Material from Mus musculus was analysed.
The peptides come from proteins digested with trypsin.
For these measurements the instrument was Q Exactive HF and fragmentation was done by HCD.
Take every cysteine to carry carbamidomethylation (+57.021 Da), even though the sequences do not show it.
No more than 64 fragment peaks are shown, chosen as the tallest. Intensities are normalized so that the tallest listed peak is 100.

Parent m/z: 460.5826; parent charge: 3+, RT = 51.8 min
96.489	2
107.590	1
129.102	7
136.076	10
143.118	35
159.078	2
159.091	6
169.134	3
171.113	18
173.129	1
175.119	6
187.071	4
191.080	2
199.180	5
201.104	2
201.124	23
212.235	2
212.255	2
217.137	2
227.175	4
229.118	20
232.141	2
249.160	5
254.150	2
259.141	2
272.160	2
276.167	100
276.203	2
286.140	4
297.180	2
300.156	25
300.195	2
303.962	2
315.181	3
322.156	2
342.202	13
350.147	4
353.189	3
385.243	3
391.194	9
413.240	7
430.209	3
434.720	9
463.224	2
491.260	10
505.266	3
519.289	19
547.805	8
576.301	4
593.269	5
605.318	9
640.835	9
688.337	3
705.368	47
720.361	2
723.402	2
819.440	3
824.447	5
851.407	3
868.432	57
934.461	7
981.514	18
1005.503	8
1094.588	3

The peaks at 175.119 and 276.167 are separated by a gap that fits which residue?
Subtraction gives 101.048, which matches the residue mass of threonine (T) (101.048).

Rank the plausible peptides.
- VADLLYWKDTR (99%)

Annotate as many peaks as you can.
175.119 is y1 | 276.167 is y2 | 391.194 is y3 | 519.289 is y4 | 705.368 is y5 | 353.189 is y5(2+) | 868.432 is y6 | 434.720 is y6(2+) | 981.514 is y7 | 491.260 is y7(2+) | 547.805 is y8(2+) | 605.318 is y9(2+) | 640.835 is y10(2+) | 171.113 is b2 | 286.140 is b3 | 259.141 is y2-NH3 | 688.337 is y5-NH3 | 851.407 is y6-NH3 | 143.118 is a2 | 159.078 is AD-CO internal | 187.071 is AD internal | 199.180 is LL-CO internal | 201.124 is DL-CO internal | 227.175 is LL internal | 229.118 is DL internal | 300.156 is ADL internal | 315.181 is WK internal | 322.156 is YW-CO internal | 342.202 is DLL internal | 350.147 is YW internal | 413.240 is ADLL internal | 430.209 is WKD internal | 505.266 is DLLY internal | 593.269 is YWKD internal | 136.076 is immonium Y | 159.091 is immonium W

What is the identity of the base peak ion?
m/z 276.167 is labelled y2, which refers to the last 2 residues (TR), charge 1+.

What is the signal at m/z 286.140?
The ion b3 accounts for m/z 286.140: the first 3 residues (VAD), charge 1+.

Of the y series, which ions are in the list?
y1, y2, y3, y4, y5, y6, y7, y8, y9 and y10.

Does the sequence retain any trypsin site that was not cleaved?
It contains 1, located after K8.